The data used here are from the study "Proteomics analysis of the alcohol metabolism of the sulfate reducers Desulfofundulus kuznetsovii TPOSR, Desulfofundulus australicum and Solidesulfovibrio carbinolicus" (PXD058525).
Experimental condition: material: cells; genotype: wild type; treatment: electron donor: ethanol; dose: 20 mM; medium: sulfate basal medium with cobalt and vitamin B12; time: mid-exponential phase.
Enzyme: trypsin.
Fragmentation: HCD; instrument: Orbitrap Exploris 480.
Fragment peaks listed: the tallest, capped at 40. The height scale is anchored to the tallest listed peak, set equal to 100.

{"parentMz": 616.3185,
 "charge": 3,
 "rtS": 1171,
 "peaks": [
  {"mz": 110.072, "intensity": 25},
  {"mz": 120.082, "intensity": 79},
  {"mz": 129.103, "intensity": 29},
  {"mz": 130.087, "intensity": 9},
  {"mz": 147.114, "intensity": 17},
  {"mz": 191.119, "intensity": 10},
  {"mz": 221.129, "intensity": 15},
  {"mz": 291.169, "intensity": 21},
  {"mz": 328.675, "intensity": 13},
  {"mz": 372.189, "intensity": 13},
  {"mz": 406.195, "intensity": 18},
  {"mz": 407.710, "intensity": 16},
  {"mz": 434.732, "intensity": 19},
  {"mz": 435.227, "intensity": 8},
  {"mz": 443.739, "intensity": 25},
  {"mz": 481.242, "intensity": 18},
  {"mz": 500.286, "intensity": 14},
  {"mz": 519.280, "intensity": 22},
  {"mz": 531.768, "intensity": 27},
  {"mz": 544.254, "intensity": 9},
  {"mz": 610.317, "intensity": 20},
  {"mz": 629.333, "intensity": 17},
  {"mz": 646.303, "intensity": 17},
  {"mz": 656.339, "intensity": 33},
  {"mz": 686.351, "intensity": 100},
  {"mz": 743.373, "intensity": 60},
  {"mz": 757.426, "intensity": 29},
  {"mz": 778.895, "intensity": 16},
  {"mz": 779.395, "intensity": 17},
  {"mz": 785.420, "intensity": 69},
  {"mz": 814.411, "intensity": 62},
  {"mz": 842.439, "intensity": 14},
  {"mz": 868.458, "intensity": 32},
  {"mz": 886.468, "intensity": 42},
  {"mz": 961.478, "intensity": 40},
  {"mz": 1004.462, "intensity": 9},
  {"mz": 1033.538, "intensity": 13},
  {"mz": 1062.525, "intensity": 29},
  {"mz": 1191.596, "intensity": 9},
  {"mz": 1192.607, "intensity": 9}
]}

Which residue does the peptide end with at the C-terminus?
Lysine (K).

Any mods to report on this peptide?
No modification to report.

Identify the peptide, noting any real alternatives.
RITEEGVTFASHIDGSK, confident, 99%

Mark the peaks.
686.351 -> b6+, 120.082 -> immonium F, 785.420 -> b7+, 814.411 -> y8+, 743.373 -> y7+, 886.468 -> b8+, 961.478 -> y9+, 656.339 -> y6+, 868.458 -> b8-H2O+, 1062.525 -> y10+, 129.103 -> y1-H2O+, 757.426 -> a7+, 531.768 -> y10++, 443.739 -> b8++, 110.072 -> immonium H, 519.280 -> y5+, 291.169 -> y3+, 610.317 -> parent-H2O+++, 434.732 -> b8-H2O++, 406.195 -> y4+, 481.242 -> y9++, 147.114 -> y1+, 629.333 -> b5+, 779.395 -> b14++ iso1, 407.710 -> y8++, 778.895 -> b14++, 500.286 -> b4+, 372.189 -> y7++, 328.675 -> y6++, 1033.538 -> b9+, 130.087 -> y1-NH3+, 1192.607 -> b11+ iso1, 1191.596 -> b11+, 435.227 -> b8-NH3++